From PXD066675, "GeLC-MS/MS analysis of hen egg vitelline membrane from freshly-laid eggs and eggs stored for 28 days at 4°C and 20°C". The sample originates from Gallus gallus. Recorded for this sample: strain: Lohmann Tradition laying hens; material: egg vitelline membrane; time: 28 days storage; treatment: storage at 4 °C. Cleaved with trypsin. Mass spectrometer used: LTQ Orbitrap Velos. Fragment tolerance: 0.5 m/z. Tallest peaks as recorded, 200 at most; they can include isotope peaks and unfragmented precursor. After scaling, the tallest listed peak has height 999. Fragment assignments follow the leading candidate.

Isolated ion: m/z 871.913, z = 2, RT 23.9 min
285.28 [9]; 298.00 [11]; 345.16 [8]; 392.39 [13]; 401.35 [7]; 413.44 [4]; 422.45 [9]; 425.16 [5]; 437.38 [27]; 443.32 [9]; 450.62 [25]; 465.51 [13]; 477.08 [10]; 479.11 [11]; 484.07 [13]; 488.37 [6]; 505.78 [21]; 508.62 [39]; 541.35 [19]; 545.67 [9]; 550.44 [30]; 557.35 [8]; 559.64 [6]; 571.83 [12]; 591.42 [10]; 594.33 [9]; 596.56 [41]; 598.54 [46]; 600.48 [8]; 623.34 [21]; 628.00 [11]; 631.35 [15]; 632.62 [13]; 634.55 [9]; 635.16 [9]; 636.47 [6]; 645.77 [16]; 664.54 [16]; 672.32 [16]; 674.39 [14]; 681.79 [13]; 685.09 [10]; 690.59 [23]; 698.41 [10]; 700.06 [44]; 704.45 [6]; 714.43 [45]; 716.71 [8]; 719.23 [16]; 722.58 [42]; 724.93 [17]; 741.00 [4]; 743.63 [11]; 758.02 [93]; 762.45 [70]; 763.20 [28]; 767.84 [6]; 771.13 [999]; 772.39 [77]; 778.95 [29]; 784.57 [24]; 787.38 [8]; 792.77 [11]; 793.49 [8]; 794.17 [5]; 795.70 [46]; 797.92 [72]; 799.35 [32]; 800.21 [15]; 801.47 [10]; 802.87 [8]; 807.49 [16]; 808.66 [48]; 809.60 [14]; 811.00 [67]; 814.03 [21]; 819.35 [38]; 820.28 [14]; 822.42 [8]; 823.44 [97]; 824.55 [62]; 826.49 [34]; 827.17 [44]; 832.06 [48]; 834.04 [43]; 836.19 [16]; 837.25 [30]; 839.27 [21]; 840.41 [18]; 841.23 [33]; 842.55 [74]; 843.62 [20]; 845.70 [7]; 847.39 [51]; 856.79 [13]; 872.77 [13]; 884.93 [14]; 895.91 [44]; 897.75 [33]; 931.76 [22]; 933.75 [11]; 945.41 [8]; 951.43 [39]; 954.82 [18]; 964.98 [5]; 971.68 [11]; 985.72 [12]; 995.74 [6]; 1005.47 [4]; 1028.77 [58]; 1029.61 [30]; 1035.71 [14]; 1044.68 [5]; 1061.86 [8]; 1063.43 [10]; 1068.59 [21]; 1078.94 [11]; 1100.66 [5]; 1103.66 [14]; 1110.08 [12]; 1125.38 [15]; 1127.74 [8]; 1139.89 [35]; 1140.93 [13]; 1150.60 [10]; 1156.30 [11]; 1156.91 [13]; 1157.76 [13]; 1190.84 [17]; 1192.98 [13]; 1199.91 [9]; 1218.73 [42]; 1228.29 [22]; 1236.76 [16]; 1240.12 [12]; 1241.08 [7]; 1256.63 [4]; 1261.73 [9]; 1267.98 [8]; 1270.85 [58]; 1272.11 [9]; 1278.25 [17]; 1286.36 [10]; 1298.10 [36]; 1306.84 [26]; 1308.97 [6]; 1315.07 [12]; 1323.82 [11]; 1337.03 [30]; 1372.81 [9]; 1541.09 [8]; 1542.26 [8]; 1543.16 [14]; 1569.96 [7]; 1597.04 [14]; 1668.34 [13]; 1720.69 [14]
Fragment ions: y3 (437.38); y4 (508.62); y13^2 (771.13); b7 (772.39); y7 (808.66); y7 isotope (809.60); y9 (1028.77); y9 isotope (1029.61); b11-17 (1218.73); y11 (1270.85); b12 (1306.84)
Match: SDNRNQGYQATAYVR (confidence 0.95)
Modified residues: none
Formula: C72H111N25O26
Intensity explained: 34%
Bond coverage: 7 of 14
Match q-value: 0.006
Protein match: Vitellogenin-1 (VTG1, P87498)
Position in protein: 1451-1465
Species: Gallus gallus
Measured neutral mass: 1741.811 Da
Stretches of unproven order: S1-D2, N3-R4, N5-Q6, Q9-T11, Y13-R15